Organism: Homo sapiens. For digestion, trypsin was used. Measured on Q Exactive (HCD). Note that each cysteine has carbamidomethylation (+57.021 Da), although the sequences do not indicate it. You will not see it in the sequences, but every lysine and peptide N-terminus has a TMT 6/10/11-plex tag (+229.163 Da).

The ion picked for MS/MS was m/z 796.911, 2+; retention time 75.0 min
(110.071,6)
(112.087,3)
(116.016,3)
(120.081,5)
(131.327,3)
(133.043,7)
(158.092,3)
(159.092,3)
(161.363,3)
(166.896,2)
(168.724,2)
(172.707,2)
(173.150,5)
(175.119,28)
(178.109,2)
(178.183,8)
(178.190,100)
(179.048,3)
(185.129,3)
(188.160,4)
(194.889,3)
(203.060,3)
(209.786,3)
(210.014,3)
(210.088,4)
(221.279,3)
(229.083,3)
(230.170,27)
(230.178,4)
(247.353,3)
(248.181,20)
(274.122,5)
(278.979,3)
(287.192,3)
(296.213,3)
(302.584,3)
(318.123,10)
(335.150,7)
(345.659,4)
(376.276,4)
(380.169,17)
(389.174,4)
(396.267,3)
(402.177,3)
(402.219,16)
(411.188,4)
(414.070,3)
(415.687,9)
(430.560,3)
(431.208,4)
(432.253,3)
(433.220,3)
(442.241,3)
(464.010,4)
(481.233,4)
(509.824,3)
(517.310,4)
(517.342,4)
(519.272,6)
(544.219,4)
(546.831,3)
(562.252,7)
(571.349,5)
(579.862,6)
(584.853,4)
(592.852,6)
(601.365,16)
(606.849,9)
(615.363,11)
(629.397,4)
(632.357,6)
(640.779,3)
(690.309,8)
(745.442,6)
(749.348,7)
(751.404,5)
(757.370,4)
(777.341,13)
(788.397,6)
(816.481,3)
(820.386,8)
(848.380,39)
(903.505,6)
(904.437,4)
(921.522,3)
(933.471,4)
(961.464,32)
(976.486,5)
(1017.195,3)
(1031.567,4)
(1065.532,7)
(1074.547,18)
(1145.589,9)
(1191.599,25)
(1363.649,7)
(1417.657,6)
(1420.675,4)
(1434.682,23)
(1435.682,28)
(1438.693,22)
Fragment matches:
imm(R-NH3): 112.087
imm(C(cam)): 133.043
y1-NH3: 158.092
y1: 175.119
whole tag: 230.170
b1: 287.192
y2-NH3: 318.123
y2: 335.150
b2: 402.219
y3-NH3: 431.208
y4: 519.272
b3: 562.252
y5: 632.357
b4: 690.309
y6: 745.442
a5: 749.348
b5: 777.341
p-NH3²⁺: 788.397
y7: 816.481
a6: 820.386
b6: 848.380
y8: 903.505
a7: 933.471
b7: 961.464
y9: 1031.567
b8: 1074.547
b9: 1145.589
y10: 1191.599
Hits: {"GDCQSALLALCR": "99%"}
Modified residues: only the fixed ones | Formula: C62[13C]4H114N19[15N]O21S2 | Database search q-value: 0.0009 | Protein's organism: Homo sapiens | Measured neutral mass: 1591.807 Da